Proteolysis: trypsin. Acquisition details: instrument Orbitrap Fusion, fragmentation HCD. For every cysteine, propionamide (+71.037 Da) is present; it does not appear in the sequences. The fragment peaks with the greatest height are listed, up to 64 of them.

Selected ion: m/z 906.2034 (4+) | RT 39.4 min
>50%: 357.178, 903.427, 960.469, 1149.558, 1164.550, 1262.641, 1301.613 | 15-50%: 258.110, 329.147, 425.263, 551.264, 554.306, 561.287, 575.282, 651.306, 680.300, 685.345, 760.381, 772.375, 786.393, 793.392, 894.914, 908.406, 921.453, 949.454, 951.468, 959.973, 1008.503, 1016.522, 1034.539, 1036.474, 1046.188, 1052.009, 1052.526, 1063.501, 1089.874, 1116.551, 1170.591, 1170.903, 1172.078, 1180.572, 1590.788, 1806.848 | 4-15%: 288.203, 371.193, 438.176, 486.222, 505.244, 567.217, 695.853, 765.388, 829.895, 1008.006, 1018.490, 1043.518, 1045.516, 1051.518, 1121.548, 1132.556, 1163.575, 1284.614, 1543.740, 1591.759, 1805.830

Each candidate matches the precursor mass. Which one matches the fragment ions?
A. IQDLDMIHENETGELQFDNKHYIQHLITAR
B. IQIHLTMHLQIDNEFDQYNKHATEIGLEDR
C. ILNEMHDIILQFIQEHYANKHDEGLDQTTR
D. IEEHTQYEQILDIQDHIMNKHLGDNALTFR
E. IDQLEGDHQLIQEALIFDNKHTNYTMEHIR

IDQLEGDHQLIQEALIFDNKHTNYTMEHIR (E). Number of matched b and y ions: 2 for A, 2 for B, 2 for C, 1 for D and 30 for E.

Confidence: secure
Annotation: 258.110 = int QE, 288.203 = y2+, 329.147 = int QEA, 357.178 = b3+, 371.193 = int QLE, 425.263 = y3+, 438.176 = int GDHQ, 486.222 = int DQLE, 505.244 = int FDNK, 554.306 = y4+, 575.282 = b10++, 651.306 = y10++, 685.345 = y5+, 695.853 = b12++, 760.381 = b13++, 772.375 = y12++, 786.393 = y6+, 829.895 = y13++, 894.914 = y14-NH3++, 903.427 = y14++, 908.406 = b8+, 949.454 = y7+, 951.468 = y15-NH3++, 959.973 = y15++, 960.469 = y15++ M+1, 1008.006 = y16-NH3++, 1008.503 = y25+++, 1016.522 = y16++, 1036.474 = b9+, 1043.518 = y17-NH3++, 1051.518 = y26+++, 1063.501 = y8+, 1116.551 = y18++, 1149.558 = b10+, 1164.550 = y9+, 1172.078 = y19-NH3++, 1180.572 = y19++, 1262.641 = b11+, 1301.613 = y10+, 1543.740 = y12+, 1590.788 = b14+, 1805.830 = y14+, 1806.848 = y14+ M+1